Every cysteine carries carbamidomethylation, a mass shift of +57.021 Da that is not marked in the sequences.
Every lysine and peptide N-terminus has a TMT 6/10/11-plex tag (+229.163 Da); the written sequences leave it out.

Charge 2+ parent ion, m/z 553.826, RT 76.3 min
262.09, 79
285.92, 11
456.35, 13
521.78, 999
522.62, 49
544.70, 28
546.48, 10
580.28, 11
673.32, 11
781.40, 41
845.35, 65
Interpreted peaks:
ion	m/z
y2	262.09
b2	456.35
prec-H2O^2+	544.70
b5	845.35
Proposed peptide: LILM(+15.99)ESR, 90%
Modifications: oxidation on M4
Share of listed intensity explained: 14%
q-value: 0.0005
Taxon: Paratrimastix pyriformis
Precursor neutral mass: 1105.637 Da

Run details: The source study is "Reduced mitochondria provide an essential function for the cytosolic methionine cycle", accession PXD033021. This sample is of Paratrimastix pyriformis origin. Sample conditions: material: cells; tmt channels: differential centrifugation subcellular fractions (LOPIT). Proteins were proteolysed with trypsin. The mass spectrometer used was Orbitrap Fusion, with CID as the fragmentation method. Expect fragment mass errors of up to 0.5 m/z.